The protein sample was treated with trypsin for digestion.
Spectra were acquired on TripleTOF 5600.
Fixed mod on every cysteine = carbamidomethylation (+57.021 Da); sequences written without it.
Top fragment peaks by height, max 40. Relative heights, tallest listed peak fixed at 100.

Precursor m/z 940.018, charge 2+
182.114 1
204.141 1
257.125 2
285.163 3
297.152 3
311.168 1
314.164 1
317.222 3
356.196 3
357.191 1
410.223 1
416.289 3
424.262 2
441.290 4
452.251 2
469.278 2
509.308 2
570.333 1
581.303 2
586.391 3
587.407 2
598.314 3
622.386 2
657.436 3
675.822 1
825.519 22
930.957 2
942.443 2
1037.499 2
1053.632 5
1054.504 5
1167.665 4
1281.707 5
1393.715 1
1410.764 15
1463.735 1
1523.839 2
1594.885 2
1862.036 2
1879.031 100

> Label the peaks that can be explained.
int GQA (257.125), y3 (317.222), b4 (356.196), y4 (416.289), b5-NH3 (452.251), b5 (469.278), int PAAGLV (509.308), b6-NH3 (581.303), y6 (586.391), b6 (598.314), y7 (657.436), y9 (825.519), b10-NH3 (1037.499), y11 (1053.632), b10 (1054.504), y12 (1167.665), y13 (1281.707), y14-NH3 (1393.715), y14 (1410.764), b15 (1463.735), y15 (1523.839), y16 (1594.885), precursor (1879.031)

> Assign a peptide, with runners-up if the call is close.
VGQAIENNDLPAAGLVLGK (prob. 0.99)

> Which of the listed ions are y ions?
y3, y4, y6, y7, y9, y11, y12, y13, y14, y15 and y16.